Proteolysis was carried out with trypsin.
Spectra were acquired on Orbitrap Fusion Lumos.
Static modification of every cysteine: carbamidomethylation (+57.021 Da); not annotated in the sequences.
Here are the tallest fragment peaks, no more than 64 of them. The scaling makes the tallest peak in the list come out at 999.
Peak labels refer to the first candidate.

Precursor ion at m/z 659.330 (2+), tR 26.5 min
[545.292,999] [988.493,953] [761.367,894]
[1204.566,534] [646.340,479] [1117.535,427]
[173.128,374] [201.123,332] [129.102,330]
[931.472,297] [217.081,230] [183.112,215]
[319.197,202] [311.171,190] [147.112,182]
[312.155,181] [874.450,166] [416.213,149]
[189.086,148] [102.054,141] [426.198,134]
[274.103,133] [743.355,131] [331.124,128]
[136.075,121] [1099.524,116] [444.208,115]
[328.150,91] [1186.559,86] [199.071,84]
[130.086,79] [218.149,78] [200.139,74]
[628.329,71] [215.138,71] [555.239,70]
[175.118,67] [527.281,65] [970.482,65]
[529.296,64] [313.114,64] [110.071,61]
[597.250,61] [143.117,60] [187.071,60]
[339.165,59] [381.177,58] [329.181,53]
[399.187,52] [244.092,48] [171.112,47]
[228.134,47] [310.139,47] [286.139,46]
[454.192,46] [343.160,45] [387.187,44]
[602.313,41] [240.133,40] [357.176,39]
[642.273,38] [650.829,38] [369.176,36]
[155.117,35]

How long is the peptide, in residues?
13 residues.

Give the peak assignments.
| m/z | ion |
|---|---|
| 102.054 | Imm-E |
| 129.102 | y1-18 |
| 130.086 | y1-17 |
| 143.117 | internal GI-28 |
| 147.112 | y1 |
| 171.112 | internal GI |
| 173.128 | a2 |
| 183.112 | b2-18 |
| 187.071 | internal EG |
| 189.086 | internal SE-28 |
| 199.071 | internal SE-18 |
| 200.139 | y2-18 |
| 201.123 | b2 |
| 217.081 | internal SE |
| 218.149 | y2 |
| 228.134 | internal GGI |
| 244.092 | internal EGG |
| 274.103 | internal SEG |
| 286.139 | internal GID |
| 310.139 | internal TPE-18 |
| 312.155 | b3-18 |
| 319.197 | y3 |
| 328.150 | internal TPE |
| 331.124 | internal SEGG |
| 343.160 | internal GGID |
| 357.176 | internal EGGI |
| 369.176 | b4-18 |
| 387.187 | b4 |
| 399.187 | internal PETA |
| 416.213 | a5 |
| 426.198 | b5-18 |
| 444.208 | b5 |
| 527.281 | y5-18 |
| 545.292 | y5 |
| 628.329 | y6-18 |
| 646.340 | y6 |
| 743.355 | y7-18 |
| 761.367 | y7 |
| 874.450 | y8 |
| 931.472 | y9 |
| 970.482 | y10-18 |
| 988.493 | y10 |
| 1099.524 | y11-18 |
| 1117.535 | y11 |
| 1186.559 | y12-18 |
| 1204.566 | y12 |

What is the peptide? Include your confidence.
ISEGGIDTPETAK
Conf.: high, 99%
Other possibilities: n/a